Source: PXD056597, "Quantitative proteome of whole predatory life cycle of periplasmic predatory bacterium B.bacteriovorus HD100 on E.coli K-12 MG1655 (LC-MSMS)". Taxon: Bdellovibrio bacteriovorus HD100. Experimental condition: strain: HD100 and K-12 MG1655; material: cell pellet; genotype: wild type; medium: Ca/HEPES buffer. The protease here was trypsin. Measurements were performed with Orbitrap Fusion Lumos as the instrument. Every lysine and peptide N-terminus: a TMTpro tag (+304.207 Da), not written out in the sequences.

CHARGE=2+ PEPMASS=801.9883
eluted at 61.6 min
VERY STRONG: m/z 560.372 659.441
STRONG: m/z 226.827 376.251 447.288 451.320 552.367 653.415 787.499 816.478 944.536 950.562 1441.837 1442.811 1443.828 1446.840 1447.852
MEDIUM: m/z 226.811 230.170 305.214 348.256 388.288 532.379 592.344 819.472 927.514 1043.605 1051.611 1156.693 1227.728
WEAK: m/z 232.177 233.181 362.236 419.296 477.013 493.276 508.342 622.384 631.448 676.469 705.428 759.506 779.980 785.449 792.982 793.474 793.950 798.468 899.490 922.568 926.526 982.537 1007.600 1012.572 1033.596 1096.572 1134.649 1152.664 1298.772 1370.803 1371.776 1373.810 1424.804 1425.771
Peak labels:
m/z 451.320: y1+ +K
m/z 552.367: y2+ +T
m/z 653.415: y3+ +T
m/z 816.478: y4+ +Y
m/z 944.536: y5+ +Q
m/z 1043.605: y6+ +V
m/z 1156.693: y7+ +L
m/z 1227.728: y8+ +A
m/z 376.251: b1+ +A
m/z 447.288: b2+ +A
m/z 560.372: b3+ +L
m/z 659.441: b4+ +V
m/z 787.499: b5+ +Q
m/z 950.562: b6+ +Y
m/z 1051.611: b7+ +T
m/z 1152.664: b8+ +T
m/z 798.468: y4-H2O+
m/z 926.526: y5-H2O+
m/z 927.514: y5-NH3+
m/z 1033.596: b7-H2O+
m/z 1134.649: b8-H2O+
m/z 348.256: a1+
m/z 419.296: a2+
m/z 532.379: a3+
m/z 631.448: a4+
m/z 759.506: a5+
m/z 922.568: a6+
m/z 792.982: precursor-H2O++
m/z 793.474: precursor-NH3++
m/z 305.214: whole tag
Proposed sequence: AALVQYTTK
Confidence in the match: very high
Mods: only the fixed ones
Formula: C61[13C]14H125N13[15N]4O20
Share of listed intensity explained: 67%
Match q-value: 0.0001
Source protein: Putative pyruvate, phosphate dikinase regulatory protein (Bd1093, Q6MNY2)
Location: 27-35
Species: Bdellovibrio bacteriovorus
Precursor neutral mass: 1601.962 Da
Another precursor seems to contribute: GMVLNYNGK/2 at m/z 802.46, with b2+ 493.276, y2+ 508.342, b3+ 592.344, y3+ 622.384, b4+ 705.428, y4+ 785.449, b5+ 819.472, y5+ 899.490, b6+ 982.537, y6+ 1012.572, b7+ 1096.572